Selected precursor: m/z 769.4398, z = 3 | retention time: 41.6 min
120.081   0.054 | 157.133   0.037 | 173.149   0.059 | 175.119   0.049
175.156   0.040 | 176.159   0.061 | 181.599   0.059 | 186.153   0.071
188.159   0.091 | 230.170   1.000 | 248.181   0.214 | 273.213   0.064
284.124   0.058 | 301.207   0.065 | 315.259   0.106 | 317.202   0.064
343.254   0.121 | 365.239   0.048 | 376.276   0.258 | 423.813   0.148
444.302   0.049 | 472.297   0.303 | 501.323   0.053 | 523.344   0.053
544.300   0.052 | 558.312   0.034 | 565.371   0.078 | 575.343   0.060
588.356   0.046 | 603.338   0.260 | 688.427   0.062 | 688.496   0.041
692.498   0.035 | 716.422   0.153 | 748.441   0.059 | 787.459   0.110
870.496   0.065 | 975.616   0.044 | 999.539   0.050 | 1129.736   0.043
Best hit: [+229.1629]-LEMIAM[+15.9949]ENPADLK[+229.1629]K[+229.1629] - near certain, 99%
Modified residues: a TMT 6/10/11-plex tag on the N-terminus, oxidation on M6, a TMT 6/10/11-plex tag on K13 and a TMT 6/10/11-plex tag on K14; Error: -0.8 ppm; Share of listed intensity explained: 68%; Bond coverage: 8 of 13; Residues the ladder does not order: M6-N8, P9-D11, L12-K13
Annotated peaks:
120.081   0.054 [n/a] | 157.133   0.037 [n/a] | 173.149   0.059 [n/a] | 175.119   0.049 [n/a]
175.156   0.040 [n/a] | 176.159   0.061 [n/a] | 181.599   0.059 [n/a] | 186.153   0.071 [n/a]
188.159   0.091 [n/a] | 230.170   1.000 [tag ion] | 248.181   0.214 [n/a] | 273.213   0.064 [n/a]
284.124   0.058 [internal PAD] | 301.207   0.065 [n/a] | 315.259   0.106 [a1+] | 317.202   0.064 [n/a]
343.254   0.121 [b1+] | 365.239   0.048 [n/a] | 376.276   0.258 [y1+] | 423.813   0.148 [y3++]
444.302   0.049 [a2+] | 472.297   0.303 [b2+] | 501.323   0.053 [n/a] | 523.344   0.053 [n/a]
544.300   0.052 [n/a] | 558.312   0.034 [n/a] | 565.371   0.078 [y6++] | 575.343   0.060 [a3+]
588.356   0.046 [n/a] | 603.338   0.260 [b3+] | 688.427   0.062 [a4+] | 688.496   0.041 [n/a]
692.498   0.035 [n/a] | 716.422   0.153 [b4+] | 748.441   0.059 [n/a] | 787.459   0.110 [b5+]
870.496   0.065 [b6-CH4SO+] | 975.616   0.044 [n/a] | 999.539   0.050 [b7-CH4SO+] | 1129.736   0.043 [y6+]

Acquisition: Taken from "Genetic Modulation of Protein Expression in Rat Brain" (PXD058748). Sample organism: Rattus norvegicus. Sample conditions: material: whole brain. Cleaved with trypsin. Precursors were fragmented using HCD; instrument: Orbitrap Fusion.